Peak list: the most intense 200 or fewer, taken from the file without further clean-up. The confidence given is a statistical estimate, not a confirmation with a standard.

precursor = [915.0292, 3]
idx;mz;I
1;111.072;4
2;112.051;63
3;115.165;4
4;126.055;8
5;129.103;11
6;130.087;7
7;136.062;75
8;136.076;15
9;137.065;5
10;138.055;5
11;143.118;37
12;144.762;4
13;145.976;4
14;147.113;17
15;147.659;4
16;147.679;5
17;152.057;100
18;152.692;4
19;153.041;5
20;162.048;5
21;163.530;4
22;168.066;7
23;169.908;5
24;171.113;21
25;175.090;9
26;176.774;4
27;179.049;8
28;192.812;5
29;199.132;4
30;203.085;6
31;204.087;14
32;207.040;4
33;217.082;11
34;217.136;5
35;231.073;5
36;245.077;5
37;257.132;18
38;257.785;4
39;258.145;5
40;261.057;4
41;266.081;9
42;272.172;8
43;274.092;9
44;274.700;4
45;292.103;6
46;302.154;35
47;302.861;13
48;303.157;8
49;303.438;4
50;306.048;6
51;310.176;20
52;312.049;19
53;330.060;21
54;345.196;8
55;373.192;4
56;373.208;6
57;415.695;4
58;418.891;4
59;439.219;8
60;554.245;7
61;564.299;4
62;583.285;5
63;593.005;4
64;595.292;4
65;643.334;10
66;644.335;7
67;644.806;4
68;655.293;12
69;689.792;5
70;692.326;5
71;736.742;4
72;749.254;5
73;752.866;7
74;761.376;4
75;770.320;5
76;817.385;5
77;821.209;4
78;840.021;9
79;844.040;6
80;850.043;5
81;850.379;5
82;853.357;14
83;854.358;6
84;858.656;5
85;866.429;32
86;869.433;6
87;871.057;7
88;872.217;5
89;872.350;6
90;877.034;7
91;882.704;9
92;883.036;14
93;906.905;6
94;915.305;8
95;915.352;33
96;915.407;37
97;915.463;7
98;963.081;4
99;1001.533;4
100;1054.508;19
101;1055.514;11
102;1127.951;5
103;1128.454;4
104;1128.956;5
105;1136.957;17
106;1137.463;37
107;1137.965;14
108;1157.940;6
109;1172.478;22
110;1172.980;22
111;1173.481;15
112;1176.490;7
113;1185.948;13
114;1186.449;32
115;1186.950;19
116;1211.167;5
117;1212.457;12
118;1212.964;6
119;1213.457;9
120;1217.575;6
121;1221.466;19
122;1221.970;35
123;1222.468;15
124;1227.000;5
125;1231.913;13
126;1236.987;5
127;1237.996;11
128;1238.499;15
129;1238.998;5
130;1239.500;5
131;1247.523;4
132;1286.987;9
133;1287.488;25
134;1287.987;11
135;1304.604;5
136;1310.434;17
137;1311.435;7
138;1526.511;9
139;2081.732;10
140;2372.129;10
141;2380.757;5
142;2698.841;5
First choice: GLMAGGRPEGQYSEDEDT[+79.9663]DTDEYK
Match confidence: 0.99
Molecular formula: C109H164N29O50PS | Precursor mass error: +0.6 ppm | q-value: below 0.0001 | Protein's organism: Homo sapiens | Measured neutral mass: 2742.066 Da
Explained peaks:
y(1) +K: 147.113
y(2) +Y: 310.176
y(3) +E: 439.219
y(4) +D: 554.245
y(5) +T: 655.293
y(6) +D: 770.320
y(10): 1310.434
y(12) +SE: 1526.511
y(20)^2+: 1185.948
y(21)^2+ +A: 1221.466
y(22)^2+ +M: 1286.987
b(2) +GL: 171.113
b(3) +M: 302.154
b(4) +A: 373.192
b(7) +GGR: 643.334
b(9) +PE: 869.433
b(11) +GQ: 1054.508
b(12) +Y: 1217.575
b(13) +S: 1304.604
y(1)-18: 129.103
y(1)-17: 130.087
y(7)-98: 853.357
y(10)-98: 1212.457
y(20)-98^2+: 1136.957
y(21)-98^2+: 1172.478
y(22)-98^2+: 1237.996
a(2): 143.118
a(4): 345.196
imm Y: 136.076
b(3) isotope: 303.157
b(7) isotope: 644.335
y(7)-98 isotope: 854.358
b(11) isotope: 1055.514
y(20)-98^2+ isotope: 1137.463
y(20)-98^2+ 2nd isotope: 1137.965
y(21)-98^2+ isotope: 1172.980
y(21)-98^2+ 2nd isotope: 1173.481
y(20)^2+ isotope: 1186.449
y(20)^2+ 2nd isotope: 1186.950
y(10)-98 isotope: 1213.457
y(21)^2+ isotope: 1221.970
y(21)^2+ 2nd isotope: 1222.468
y(22)-98^2+ isotope: 1238.499
y(22)-98^2+ 2nd isotope: 1238.998
y(22)-98^2+ 3rd isotope: 1239.500
y(22)^2+ isotope: 1287.488
y(22)^2+ 2nd isotope: 1287.987
y(10) isotope: 1311.435

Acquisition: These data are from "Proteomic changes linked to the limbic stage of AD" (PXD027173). Species: Homo sapiens. The sample: material: brain tissue, entorhinal cortex; clinical group: Alzheimer's disease (Braak stage III-IV); extract: Fe(III)-IMAC phosphopeptide enrichment. The proteins had been digested by trypsin. The instrument in this experiment was Q Exactive HF; ions were fragmented by HCD.